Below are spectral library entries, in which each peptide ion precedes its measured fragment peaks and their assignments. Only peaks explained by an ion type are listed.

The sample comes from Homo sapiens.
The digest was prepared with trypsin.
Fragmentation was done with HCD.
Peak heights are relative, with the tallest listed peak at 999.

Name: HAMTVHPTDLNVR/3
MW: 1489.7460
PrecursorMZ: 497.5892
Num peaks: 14
110.072 999 immonium H
175.120 124 y1
181.109 79 a2
209.104 181 b2
339.164 68 b6^2
407.726 260 y7^2
423.182 101 b4-H2O
476.255 92 y8^2
501.316 185 y4
522.250 178 b5-H2O
540.261 182 b5
616.344 180 y5
717.391 290 y6
814.444 681 y7
Estimated probability: 0.99

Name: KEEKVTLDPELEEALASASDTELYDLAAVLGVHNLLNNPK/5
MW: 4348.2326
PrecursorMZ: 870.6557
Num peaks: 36
129.102 219 y1-H2O
136.076 295 immonium Y
227.103 194 int(PE)
244.165 208 y2
472.257 235 y4
585.316 198 b10^2
641.851 191 b11^2
694.901 208 y13^2
706.365 253 b12^2
706.871 269 b12^2 isotope
730.423 260 y14^2
730.924 285 y14^2 isotope
770.889 566 b13^2
786.966 196 y15^2
787.467 237 y15^2 isotope
797.402 158 b14-H2O^2
797.909 210 b14-NH3^2
806.410 999 b14^2
812.457 201 y7
844.478 429 y16^2
862.951 275 b15^2
863.451 342 b15^2 isotope
898.475 207 b16^2
926.007 562 y17^2
926.511 711 y17^2 isotope
943.505 342 b8
949.520 348 y8
982.557 291 y18^2
1097.607 162 y20^2
1105.606 479 y10
1155.117 168 y21^2
1193.566 207 b22^2
1198.634 321 y22^2
1218.699 368 y11
1277.673 172 y24^2
1317.756 179 y12
Estimated probability: 0.99

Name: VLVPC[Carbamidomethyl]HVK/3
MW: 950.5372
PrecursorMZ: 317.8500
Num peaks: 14
110.072 466 immonium H
129.102 999 y1-H2O
130.086 238 y1-NH3
147.113 241 y1
185.165 885 a2
213.160 172 b2
320.665 553 y5^2
383.240 193 y3
395.149 336 int(PC[Carbamidomethyl]H)
397.165 104 int(C[Carbamidomethyl]HV)
494.216 183 int(VPC[Carbamidomethyl]H)
526.238 65 y4-NH3
543.269 245 y4
640.322 688 y5
Estimated probability: 0.90